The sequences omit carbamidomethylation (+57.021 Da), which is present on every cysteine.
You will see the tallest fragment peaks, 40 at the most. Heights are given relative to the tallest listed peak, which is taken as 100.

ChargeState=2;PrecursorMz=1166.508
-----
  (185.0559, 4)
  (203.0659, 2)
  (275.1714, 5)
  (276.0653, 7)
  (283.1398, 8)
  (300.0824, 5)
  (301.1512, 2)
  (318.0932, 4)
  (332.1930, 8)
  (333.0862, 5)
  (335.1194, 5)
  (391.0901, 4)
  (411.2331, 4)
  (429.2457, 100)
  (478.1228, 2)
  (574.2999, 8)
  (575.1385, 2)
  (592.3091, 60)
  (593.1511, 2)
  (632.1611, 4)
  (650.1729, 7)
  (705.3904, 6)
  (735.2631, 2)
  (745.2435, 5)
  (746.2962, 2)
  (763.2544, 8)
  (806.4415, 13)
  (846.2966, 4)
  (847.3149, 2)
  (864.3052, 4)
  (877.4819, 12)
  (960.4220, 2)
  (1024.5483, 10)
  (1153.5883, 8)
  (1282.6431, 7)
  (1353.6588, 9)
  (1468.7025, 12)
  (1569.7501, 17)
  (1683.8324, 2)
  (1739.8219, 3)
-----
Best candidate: DSDCDGLTDAEEFATIYPGGAK (confidence 0.45); or DSDCDGLTDAEEFATLYPGGAK (confidence 0.45)
Assignments (best match):
* 275.1714 = y3
* 332.1930 = y4
* 429.2457 = y5
* 592.3091 = y6
* 705.3904 = y7
* 806.4415 = y8
* 877.4819 = y9
* 1024.5483 = y10
* 1153.5883 = y11
* 1282.6431 = y12
* 1353.6588 = y13
* 1468.7025 = y14
* 1569.7501 = y15
* 203.0659 = b2
* 318.0932 = b3
* 478.1228 = b4
* 593.1511 = b5
* 650.1729 = b6
* 763.2544 = b7
* 864.3052 = b8
* 185.0559 = b2-H2O
* 300.0824 = b3-H2O
* 575.1385 = b5-H2O
* 632.1611 = b6-H2O
* 745.2435 = b7-H2O
* 846.2966 = b8-H2O
* 735.2631 = a7
* 276.0653 = internal DC
* 283.1398 = internal PGGA
* 333.0862 = internal CDG
* 391.0901 = internal DCD

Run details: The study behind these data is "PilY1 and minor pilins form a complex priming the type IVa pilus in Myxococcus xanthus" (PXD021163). The sample was taken from Myxococcus xanthus DK 1622. Conditions of this sample: strain: DK1622 derivative. Protease for the digest: trypsin. Instrument for these spectra: Q Exactive.